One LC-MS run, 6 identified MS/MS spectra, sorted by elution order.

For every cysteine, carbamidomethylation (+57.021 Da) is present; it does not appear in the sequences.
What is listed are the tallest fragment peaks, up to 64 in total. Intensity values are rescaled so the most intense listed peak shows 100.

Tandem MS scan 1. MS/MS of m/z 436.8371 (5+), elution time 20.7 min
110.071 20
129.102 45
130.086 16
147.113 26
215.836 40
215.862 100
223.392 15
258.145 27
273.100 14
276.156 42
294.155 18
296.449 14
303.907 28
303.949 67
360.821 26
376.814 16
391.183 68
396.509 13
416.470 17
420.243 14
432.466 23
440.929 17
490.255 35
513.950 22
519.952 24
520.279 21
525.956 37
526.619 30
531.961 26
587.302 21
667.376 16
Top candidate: EKKPQKPVKEEQSGPVDEK
Match probability: 0.90
Cleavages seen: 6 of 18
Source protein: Vacuolar protein sorting-associated protein 4B (Vps4b, P46467)
Species: Mus musculus
Measured neutral mass: 2179.149 Da
Peak identities:
110.071 20 n/a
129.102 45 y1-H2O
130.086 16 y1-NH3
147.113 26 y1
215.836 40 n/a
215.862 100 n/a
223.392 15 n/a
258.145 27 b2
273.100 14 n/a
276.156 42 y2
294.155 18 y5²⁺
296.449 14 n/a
303.907 28 n/a
303.949 67 n/a
360.821 26 n/a
376.814 16 n/a
391.183 68 y3
396.509 13 n/a
416.470 17 n/a
420.243 14 n/a
432.466 23 n/a
440.929 17 n/a
490.255 35 y4
513.950 22 n/a
519.952 24 n/a
520.279 21 n/a
525.956 37 n/a
526.619 30 n/a
531.961 26 b14³⁺
587.302 21 y5
667.376 16 n/a

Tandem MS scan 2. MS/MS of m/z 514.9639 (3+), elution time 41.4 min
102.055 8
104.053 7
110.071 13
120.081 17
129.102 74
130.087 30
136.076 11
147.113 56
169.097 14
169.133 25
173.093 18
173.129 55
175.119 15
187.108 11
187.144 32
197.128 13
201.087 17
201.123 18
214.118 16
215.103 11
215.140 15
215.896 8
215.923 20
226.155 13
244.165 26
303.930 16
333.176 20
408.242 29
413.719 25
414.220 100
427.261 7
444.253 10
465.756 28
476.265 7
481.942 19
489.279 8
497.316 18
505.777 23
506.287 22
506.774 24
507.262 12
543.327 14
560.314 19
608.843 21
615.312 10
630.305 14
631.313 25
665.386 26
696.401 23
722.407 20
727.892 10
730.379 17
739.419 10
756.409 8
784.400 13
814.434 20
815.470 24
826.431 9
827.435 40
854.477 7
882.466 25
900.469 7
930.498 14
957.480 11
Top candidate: VNLKRPPTAGSQFK
Match probability: 0.90
Cleavages seen: 4 of 13
Source protein: Unconventional myosin-Ib (Myo1b, P46735)
Species: Mus musculus
Measured neutral mass: 1541.870 Da
Peak identities:
102.055 8 n/a
104.053 7 n/a
110.071 13 n/a
120.081 17 Imm-F
129.102 74 y1-H2O
130.087 30 y1-NH3
136.076 11 n/a
147.113 56 y1
169.097 14 n/a
169.133 25 n/a
173.093 18 n/a
173.129 55 n/a
175.119 15 n/a
187.108 11 n/a
187.144 32 n/a
197.128 13 n/a
201.087 17 n/a
201.123 18 n/a
214.118 16 b2
215.103 11 n/a
215.140 15 n/a
215.896 8 n/a
215.923 20 n/a
226.155 13 n/a
244.165 26 n/a
303.930 16 n/a
333.176 20 n/a
408.242 29 n/a
413.719 25 n/a
414.220 100 n/a
427.261 7 n/a
444.253 10 n/a
465.756 28 n/a
476.265 7 n/a
481.942 19 y13³⁺
489.279 8 n/a
497.316 18 n/a
505.777 23 n/a
506.287 22 n/a
506.774 24 n/a
507.262 12 n/a
543.327 14 n/a
560.314 19 n/a
608.843 21 y11²⁺
615.312 10 n/a
630.305 14 n/a
631.313 25 n/a
665.386 26 y12²⁺
696.401 23 n/a
722.407 20 y13²⁺
727.892 10 n/a
730.379 17 n/a
739.419 10 n/a
756.409 8 n/a
784.400 13 n/a
814.434 20 n/a
815.470 24 n/a
826.431 9 n/a
827.435 40 n/a
854.477 7 n/a
882.466 25 n/a
900.469 7 n/a
930.498 14 n/a
957.480 11 n/a

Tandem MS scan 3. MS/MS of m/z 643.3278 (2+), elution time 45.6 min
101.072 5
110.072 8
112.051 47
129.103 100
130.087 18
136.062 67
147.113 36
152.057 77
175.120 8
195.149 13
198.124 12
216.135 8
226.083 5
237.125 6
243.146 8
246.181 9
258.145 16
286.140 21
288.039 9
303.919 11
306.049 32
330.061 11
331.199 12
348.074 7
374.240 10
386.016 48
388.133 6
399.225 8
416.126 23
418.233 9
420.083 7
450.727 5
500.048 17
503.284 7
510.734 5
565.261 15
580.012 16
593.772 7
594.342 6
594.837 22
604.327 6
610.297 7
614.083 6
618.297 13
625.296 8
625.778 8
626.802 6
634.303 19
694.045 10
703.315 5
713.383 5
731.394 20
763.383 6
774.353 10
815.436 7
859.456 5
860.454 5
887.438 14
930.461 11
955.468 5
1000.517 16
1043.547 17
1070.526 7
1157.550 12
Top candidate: KSTSFMSVSPSK
Match probability: 0.90
Cleavages seen: 6 of 11
Measured neutral mass: 1284.641 Da
Peak identities:
101.072 5 n/a
110.072 8 n/a
112.051 47 n/a
129.103 100 y1-H2O
130.087 18 y1-NH3
136.062 67 n/a
147.113 36 y1
152.057 77 n/a
175.120 8 n/a
195.149 13 n/a
198.124 12 b2-H2O
216.135 8 b2
226.083 5 n/a
237.125 6 n/a
243.146 8 n/a
246.181 9 n/a
258.145 16 n/a
286.140 21 n/a
288.039 9 n/a
303.919 11 n/a
306.049 32 n/a
330.061 11 n/a
331.199 12 y3
348.074 7 n/a
374.240 10 n/a
386.016 48 n/a
388.133 6 n/a
399.225 8 n/a
416.126 23 n/a
418.233 9 y4
420.083 7 n/a
450.727 5 n/a
500.048 17 n/a
503.284 7 n/a
510.734 5 n/a
565.261 15 n/a
580.012 16 n/a
593.772 7 n/a
594.342 6 n/a
594.837 22 n/a
604.327 6 y6
610.297 7 n/a
614.083 6 n/a
618.297 13 n/a
625.296 8 n/a
625.778 8 n/a
626.802 6 n/a
634.303 19 n/a
694.045 10 n/a
703.315 5 n/a
713.383 5 n/a
731.394 20 n/a
763.383 6 n/a
774.353 10 n/a
815.436 7 n/a
859.456 5 n/a
860.454 5 n/a
887.438 14 n/a
930.461 11 n/a
955.468 5 b9
1000.517 16 n/a
1043.547 17 n/a
1070.526 7 y10
1157.550 12 y11

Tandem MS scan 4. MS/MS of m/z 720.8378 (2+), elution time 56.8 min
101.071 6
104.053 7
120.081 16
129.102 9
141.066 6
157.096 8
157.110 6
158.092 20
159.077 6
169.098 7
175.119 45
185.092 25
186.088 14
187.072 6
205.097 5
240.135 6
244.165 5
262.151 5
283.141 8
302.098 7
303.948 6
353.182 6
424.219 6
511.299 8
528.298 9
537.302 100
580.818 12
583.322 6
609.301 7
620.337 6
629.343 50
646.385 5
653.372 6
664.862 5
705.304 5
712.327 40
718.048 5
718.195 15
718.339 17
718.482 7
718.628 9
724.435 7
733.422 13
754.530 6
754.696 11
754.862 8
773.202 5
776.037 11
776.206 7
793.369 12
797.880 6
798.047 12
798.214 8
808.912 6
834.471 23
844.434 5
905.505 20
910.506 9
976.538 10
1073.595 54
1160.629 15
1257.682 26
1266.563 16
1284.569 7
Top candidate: RYVMGDAPNFDR
Match probability: 0.90
Cleavages seen: 3 of 11
Source protein: Glutathione S-transferase Mu 3 (Gstm3, P19639)
Species: Mus musculus
Measured neutral mass: 1439.661 Da
Peak identities:
101.071 6 n/a
104.053 7 Imm-M
120.081 16 Imm-F
129.102 9 n/a
141.066 6 n/a
157.096 8 n/a
157.110 6 y1-H2O
158.092 20 y1-NH3
159.077 6 n/a
169.098 7 n/a
175.119 45 y1
185.092 25 n/a
186.088 14 n/a
187.072 6 n/a
205.097 5 n/a
240.135 6 n/a
244.165 5 n/a
262.151 5 n/a
283.141 8 n/a
302.098 7 n/a
303.948 6 n/a
353.182 6 n/a
424.219 6 n/a
511.299 8 n/a
528.298 9 n/a
537.302 100 n/a
580.818 12 n/a
583.322 6 n/a
609.301 7 n/a
620.337 6 n/a
629.343 50 n/a
646.385 5 n/a
653.372 6 n/a
664.862 5 n/a
705.304 5 b6-NH3
712.327 40 precursor-NH3²⁺
718.048 5 n/a
718.195 15 n/a
718.339 17 n/a
718.482 7 n/a
718.628 9 n/a
724.435 7 n/a
733.422 13 n/a
754.530 6 n/a
754.696 11 n/a
754.862 8 n/a
773.202 5 n/a
776.037 11 n/a
776.206 7 n/a
793.369 12 b7
797.880 6 n/a
798.047 12 n/a
798.214 8 n/a
808.912 6 n/a
834.471 23 n/a
844.434 5 n/a
905.505 20 n/a
910.506 9 n/a
976.538 10 n/a
1073.595 54 n/a
1160.629 15 n/a
1257.682 26 n/a
1266.563 16 b11
1284.569 7 y11

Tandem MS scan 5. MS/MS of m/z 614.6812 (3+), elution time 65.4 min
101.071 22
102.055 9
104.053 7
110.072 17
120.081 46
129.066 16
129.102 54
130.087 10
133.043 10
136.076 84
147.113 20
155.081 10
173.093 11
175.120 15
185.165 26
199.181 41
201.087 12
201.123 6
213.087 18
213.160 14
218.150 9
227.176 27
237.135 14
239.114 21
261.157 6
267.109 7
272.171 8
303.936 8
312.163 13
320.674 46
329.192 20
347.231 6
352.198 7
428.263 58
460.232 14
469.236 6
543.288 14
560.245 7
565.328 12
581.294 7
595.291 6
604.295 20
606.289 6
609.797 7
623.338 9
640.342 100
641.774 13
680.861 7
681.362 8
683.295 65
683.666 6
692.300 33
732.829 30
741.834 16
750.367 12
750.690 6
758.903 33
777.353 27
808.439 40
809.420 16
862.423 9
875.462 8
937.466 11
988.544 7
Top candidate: LLVGVDEKLNTEDIKR
Match probability: 0.90
Cleavages seen: 6 of 15
Source protein: ATP-citrate synthase (Acly, Q91V92)
Species: Mus musculus
Measured neutral mass: 1841.022 Da
Peak identities:
101.071 22 n/a
102.055 9 Imm-E
104.053 7 n/a
110.072 17 n/a
120.081 46 n/a
129.066 16 n/a
129.102 54 n/a
130.087 10 n/a
133.043 10 n/a
136.076 84 n/a
147.113 20 n/a
155.081 10 n/a
173.093 11 n/a
175.120 15 y1
185.165 26 n/a
199.181 41 a2
201.087 12 n/a
201.123 6 n/a
213.087 18 n/a
213.160 14 n/a
218.150 9 n/a
227.176 27 b2
237.135 14 n/a
239.114 21 n/a
261.157 6 n/a
267.109 7 n/a
272.171 8 n/a
303.936 8 n/a
312.163 13 n/a
320.674 46 n/a
329.192 20 n/a
347.231 6 n/a
352.198 7 n/a
428.263 58 n/a
460.232 14 n/a
469.236 6 n/a
543.288 14 n/a
560.245 7 n/a
565.328 12 n/a
581.294 7 n/a
595.291 6 n/a
604.295 20 n/a
606.289 6 n/a
609.797 7 n/a
623.338 9 n/a
640.342 100 n/a
641.774 13 n/a
680.861 7 y11²⁺
681.362 8 y11²⁺+i
683.295 65 n/a
683.666 6 n/a
692.300 33 n/a
732.829 30 n/a
741.834 16 n/a
750.367 12 n/a
750.690 6 n/a
758.903 33 y13²⁺
777.353 27 n/a
808.439 40 y14²⁺
809.420 16 n/a
862.423 9 n/a
875.462 8 y7
937.466 11 n/a
988.544 7 y8
Probably co-isolated: THIQDNHDGTYTVAYVPDVPGR (4+, m/z 614.55): b2 239.11, y3 329.19, b3 352.20, y4 428.26, y5 543.29, y6 640.34

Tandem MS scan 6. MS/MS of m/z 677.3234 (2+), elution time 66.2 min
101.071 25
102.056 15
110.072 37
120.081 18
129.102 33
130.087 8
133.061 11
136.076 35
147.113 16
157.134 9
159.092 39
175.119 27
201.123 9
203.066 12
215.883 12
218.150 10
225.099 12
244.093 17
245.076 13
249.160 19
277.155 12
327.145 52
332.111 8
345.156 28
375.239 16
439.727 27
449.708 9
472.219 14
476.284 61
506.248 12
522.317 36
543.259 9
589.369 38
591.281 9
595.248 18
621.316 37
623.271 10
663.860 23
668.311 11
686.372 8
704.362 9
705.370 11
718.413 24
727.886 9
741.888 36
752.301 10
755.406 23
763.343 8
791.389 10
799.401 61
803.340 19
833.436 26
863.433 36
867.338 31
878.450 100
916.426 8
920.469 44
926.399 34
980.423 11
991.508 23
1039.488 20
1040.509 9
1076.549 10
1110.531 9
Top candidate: ASWMPGSDPLHR
Match probability: 0.90
Cleavages seen: 4 of 11
Source protein: Beta-1,3-galactosyl-O-glycosyl-glycoprotein beta-1,6-N-acetylglucosaminyltransferase 3 (Gcnt3, Q5JCT0)
Species: Mus musculus
Measured neutral mass: 1352.632 Da
Peak identities:
101.071 25 n/a
102.056 15 n/a
110.072 37 Imm-H
120.081 18 n/a
129.102 33 n/a
130.087 8 n/a
133.061 11 n/a
136.076 35 n/a
147.113 16 n/a
157.134 9 n/a
159.092 39 Imm-W
175.119 27 y1
201.123 9 n/a
203.066 12 n/a
215.883 12 n/a
218.150 10 n/a
225.099 12 n/a
244.093 17 n/a
245.076 13 n/a
249.160 19 n/a
277.155 12 n/a
327.145 52 b3-H2O
332.111 8 n/a
345.156 28 b3
375.239 16 n/a
439.727 27 y8²⁺
449.708 9 n/a
472.219 14 n/a
476.284 61 n/a
506.248 12 n/a
522.317 36 y4
543.259 9 n/a
589.369 38 n/a
591.281 9 n/a
595.248 18 n/a
621.316 37 n/a
623.271 10 n/a
663.860 23 n/a
668.311 11 n/a
686.372 8 n/a
704.362 9 n/a
705.370 11 n/a
718.413 24 n/a
727.886 9 n/a
741.888 36 n/a
752.301 10 n/a
755.406 23 n/a
763.343 8 n/a
791.389 10 n/a
799.401 61 n/a
803.340 19 n/a
833.436 26 n/a
863.433 36 n/a
867.338 31 n/a
878.450 100 y8
916.426 8 n/a
920.469 44 n/a
926.399 34 n/a
980.423 11 n/a
991.508 23 n/a
1039.488 20 n/a
1040.509 9 n/a
1076.549 10 n/a
1110.531 9 n/a
Probably co-isolated: VNDEHPAYLASDEITTVR (3+, m/z 677.33): y3 375.24, y4 476.28, y5 589.37, b5 595.25, y6 718.41, b7 763.34, y7 833.44, y8 920.47, b8 926.40, y9 991.51, b9 1039.49, b10 1110.53

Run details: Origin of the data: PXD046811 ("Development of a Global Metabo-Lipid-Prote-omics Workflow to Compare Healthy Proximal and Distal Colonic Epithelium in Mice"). Species: Mus musculus. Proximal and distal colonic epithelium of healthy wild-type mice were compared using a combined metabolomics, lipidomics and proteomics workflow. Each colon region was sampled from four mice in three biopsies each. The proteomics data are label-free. Experimental condition: genotype: wild type; health: healthy. Enzyme: trypsin. Acquisition details: instrument Q Exactive HF-X, fragmentation HCD.